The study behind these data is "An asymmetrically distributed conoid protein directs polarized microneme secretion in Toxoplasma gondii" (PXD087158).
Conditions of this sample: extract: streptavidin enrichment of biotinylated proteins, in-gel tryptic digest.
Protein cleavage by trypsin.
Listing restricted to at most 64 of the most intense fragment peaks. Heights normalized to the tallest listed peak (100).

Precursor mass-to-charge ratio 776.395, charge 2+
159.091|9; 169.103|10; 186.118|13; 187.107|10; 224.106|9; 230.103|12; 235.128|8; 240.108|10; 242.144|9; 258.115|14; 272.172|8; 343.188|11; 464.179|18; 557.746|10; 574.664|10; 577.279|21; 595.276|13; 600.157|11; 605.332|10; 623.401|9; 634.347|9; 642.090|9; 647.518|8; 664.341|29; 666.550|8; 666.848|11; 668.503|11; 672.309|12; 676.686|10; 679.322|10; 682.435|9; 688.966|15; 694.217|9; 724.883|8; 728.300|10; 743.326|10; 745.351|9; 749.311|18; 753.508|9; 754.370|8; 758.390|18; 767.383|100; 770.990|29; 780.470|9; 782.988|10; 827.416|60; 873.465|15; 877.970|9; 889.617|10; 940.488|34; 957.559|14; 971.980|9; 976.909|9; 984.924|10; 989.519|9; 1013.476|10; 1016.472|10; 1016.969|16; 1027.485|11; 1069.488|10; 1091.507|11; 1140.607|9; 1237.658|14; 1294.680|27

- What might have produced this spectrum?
  QEGPSLLYSFSAPR - 0.99

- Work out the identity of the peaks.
  y2 272.172, b6-NH3 595.276, y6 664.341, p-H2O^2 767.383, y8 940.488, y10 1140.607, y11 1237.658, y12 1294.680

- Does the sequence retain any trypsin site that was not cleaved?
  The peptide contains none.